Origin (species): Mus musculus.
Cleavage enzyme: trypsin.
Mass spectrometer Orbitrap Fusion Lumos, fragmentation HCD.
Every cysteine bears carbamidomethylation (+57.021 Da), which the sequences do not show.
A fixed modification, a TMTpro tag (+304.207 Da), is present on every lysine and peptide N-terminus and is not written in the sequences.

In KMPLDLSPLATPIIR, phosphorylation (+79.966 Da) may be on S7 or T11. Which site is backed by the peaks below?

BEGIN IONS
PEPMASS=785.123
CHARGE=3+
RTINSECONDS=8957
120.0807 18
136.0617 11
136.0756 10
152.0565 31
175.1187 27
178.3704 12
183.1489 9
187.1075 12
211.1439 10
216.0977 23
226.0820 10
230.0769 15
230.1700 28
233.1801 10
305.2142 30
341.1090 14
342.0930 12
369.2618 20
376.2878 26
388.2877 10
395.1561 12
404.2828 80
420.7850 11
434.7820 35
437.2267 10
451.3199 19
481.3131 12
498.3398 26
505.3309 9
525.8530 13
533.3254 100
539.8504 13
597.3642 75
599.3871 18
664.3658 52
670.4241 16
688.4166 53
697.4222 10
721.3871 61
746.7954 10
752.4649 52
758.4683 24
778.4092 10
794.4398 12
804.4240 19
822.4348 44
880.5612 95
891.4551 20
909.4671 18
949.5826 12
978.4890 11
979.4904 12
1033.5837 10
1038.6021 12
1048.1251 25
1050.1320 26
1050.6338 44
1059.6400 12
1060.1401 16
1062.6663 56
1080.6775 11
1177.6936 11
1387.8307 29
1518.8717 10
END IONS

y5 at 599.3871, y6 at 670.4241 and y8 at 880.5612 can be matched with the modification on S7, but not with it on T11. The site of modification is S7; the peptide is KMPLDLS[+79.9663]PLATPIIR.

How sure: almost certain, 99%
Fragment assignments:
y1 175.12
intact tag 305.21
b1++ 369.26
b2++ 434.78
y4-NH3 481.31
y4 498.34
b4++ 539.85
b5++ 597.36
y5 599.39
y6 670.42
b7-H3PO4++ 688.42
p-H3PO4+++ 752.46
y8 880.56
y9-H3PO4 949.58
b13++ 1033.58
y10-H3PO4 1062.67
y11-H3PO4 1177.69
y13-H3PO4 1387.83
y14-H3PO4 1518.87